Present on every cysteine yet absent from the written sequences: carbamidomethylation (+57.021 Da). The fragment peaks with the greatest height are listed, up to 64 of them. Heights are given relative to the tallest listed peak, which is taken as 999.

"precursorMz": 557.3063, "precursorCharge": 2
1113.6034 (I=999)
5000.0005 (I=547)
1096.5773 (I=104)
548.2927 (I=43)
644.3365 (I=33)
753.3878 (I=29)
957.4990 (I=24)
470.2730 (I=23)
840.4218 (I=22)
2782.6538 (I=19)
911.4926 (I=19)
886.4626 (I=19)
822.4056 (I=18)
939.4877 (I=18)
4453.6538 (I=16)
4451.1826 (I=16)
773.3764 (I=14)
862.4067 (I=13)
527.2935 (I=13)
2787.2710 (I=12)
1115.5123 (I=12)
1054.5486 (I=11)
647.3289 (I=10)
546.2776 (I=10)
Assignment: RAIEGPESVR
Confidence: strong
Mods: none
Calculated mass: 1112.5938 Da
Explained intensity: 60%
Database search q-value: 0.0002
Stretches of unproven order: P6-E7
Assigned peaks: parent 1113.6034 | y6 644.3365 | b7 753.3878 | y9 957.4990 | b4 470.2730 | b8 840.4218 | a9 911.4926 | y8 886.4626 | b8-H2O 822.4056 | b9 939.4877 | y7 773.3764 | b5 527.2935

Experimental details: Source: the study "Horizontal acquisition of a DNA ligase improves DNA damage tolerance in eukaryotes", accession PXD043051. The sample originates from Adineta vaga. Proteolysis: trypsin. Acquisition instrument: timsTOF Pro.